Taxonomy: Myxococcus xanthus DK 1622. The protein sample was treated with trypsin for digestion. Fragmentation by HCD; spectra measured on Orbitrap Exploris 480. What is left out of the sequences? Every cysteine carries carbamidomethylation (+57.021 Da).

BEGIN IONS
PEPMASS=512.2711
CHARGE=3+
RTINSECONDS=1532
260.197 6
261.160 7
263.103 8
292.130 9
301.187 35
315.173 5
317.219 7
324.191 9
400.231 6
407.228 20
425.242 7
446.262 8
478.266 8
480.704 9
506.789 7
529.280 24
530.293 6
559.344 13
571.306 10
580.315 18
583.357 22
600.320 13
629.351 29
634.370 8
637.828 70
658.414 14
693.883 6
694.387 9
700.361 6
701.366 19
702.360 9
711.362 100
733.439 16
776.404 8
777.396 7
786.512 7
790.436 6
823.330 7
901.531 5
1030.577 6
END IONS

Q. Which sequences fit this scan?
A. IFDEEDKVLEAVK (very high)

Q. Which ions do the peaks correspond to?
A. 261.160 (b2+), 263.103 (int(FD)), 317.219 (y3+), 446.262 (y4+), 506.789 (y9-H2O++), 559.344 (y5+), 571.306 (y10-H2O++), 580.315 (y10++), 637.828 (y11++), 658.414 (y6+), 702.360 (y12-H2O++), 711.362 (y12++), 786.512 (y7+), 901.531 (y8+), 1030.577 (y9+)

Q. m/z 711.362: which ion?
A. Identity of m/z 711.362: y12++ - the last 12 residues (FDEEDKVLEAVK), charge 2+.